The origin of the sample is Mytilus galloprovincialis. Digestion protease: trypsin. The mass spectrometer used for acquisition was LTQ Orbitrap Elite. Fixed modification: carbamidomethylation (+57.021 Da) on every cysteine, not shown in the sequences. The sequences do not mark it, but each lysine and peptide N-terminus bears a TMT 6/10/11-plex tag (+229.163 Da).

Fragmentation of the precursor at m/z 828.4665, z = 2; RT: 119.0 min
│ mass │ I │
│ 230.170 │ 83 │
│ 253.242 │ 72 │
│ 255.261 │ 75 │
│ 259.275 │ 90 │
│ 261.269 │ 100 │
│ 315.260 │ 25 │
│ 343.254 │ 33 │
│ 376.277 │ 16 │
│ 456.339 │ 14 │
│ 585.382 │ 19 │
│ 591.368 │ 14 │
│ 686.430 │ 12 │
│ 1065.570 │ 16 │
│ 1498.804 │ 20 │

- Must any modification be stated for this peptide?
  No modifications to list.

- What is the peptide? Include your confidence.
  ILETYTDNTK (very strong, 99%)

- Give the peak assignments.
  intact tag (230.170); a1 (315.260); b1 (343.254); y1 (376.277); b2 (456.339); b3 (585.382); y3 (591.368); b4 (686.430); b7 (1065.570)